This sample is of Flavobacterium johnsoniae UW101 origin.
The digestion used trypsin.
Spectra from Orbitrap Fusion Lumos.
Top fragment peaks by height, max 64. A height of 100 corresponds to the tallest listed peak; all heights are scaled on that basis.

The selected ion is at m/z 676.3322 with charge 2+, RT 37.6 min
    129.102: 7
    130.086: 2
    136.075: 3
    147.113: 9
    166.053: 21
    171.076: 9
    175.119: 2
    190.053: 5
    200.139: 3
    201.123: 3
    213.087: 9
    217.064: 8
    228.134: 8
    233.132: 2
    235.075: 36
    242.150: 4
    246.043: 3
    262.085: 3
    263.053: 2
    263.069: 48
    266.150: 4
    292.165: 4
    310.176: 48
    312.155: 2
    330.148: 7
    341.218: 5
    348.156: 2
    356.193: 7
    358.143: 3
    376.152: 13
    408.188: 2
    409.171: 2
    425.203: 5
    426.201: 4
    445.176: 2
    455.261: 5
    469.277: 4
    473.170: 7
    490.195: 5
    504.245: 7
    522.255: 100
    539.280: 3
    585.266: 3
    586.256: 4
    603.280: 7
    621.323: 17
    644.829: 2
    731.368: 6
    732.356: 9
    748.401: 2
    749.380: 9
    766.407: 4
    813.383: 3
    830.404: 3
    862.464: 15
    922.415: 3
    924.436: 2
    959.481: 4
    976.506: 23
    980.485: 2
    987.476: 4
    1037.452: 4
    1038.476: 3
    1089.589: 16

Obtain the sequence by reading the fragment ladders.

Neutral precursor mass: 1350.650 Da, from m/z 676.3322 at charge 2+.

Reading from the C-terminal end, the y series starts at water plus a proton (19.018):
y1 147.113: +128.095 = K
y2 310.176: +163.063 = Y
y3 425.203: +115.027 = D
y4 522.255: +97.052 = P
y5 621.323: +99.068 = V
y6 749.380: +128.057 = Q
y7 862.464: +113.084 = L/I
y8 976.506: +114.042 = N
y9 1089.589: +113.083 = L/I
Final y -> MH+: 262.07 = a gap that could be D + M(+15.99), or M + M

b series read N-terminus first; origin at a proton (1.007):
b2 263.069: +262.062 = a gap that could be D + M(+15.99), or M + M
b3 376.152: +113.083 = L/I
b4 490.195: +114.043 = N
b5 603.280: +113.085 = L/I
b7 830.404: +227.124 = a gap that could be A + R, or L/I + N, or Q + V

From these steps alone: <gap 262.062>LNLQVPDYK. Each L may be isoleucine.

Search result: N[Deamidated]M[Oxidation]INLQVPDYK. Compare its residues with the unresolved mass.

262.062: N[Deamidated]M[Oxidation], 262.062 by calculation
Peptide mass: 1350.649 Da (calculated).

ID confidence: very strong, 99%
Explained peaks:
129.102  y1-H2O+
130.086  y1-NH3+
136.075  immonium Y
147.113  y1+
200.139  internal-IN-CO
213.087  internal-PD
228.134  internal-IN
235.075  a2+
242.150  internal-LQ
246.043  b2-NH3+
263.069  b2+
292.165  y2-H2O+
310.176  y2+
312.155  b3-CH4SO+
341.218  internal-INL
348.156  a3+
356.193  internal-NLQ
358.143  b3-H2O+
376.152  b3+
425.203  y3+
426.201  b4-CH4SO+
455.261  internal-NLQV
469.277  internal-INLQ
473.170  b4-NH3+
490.195  b4+
504.245  y4-H2O+
522.255  y4+
539.280  b5-CH4SO+
585.266  b5-H2O+
586.256  b5-NH3+
603.280  b5+
621.323  y5+
731.368  y6-H2O+
732.356  y6-NH3+
749.380  y6+
766.407  b7-CH4SO+
813.383  b7-NH3+
830.404  b7+
862.464  y7+
959.481  y8-NH3+
976.506  y8+
1089.589  y9+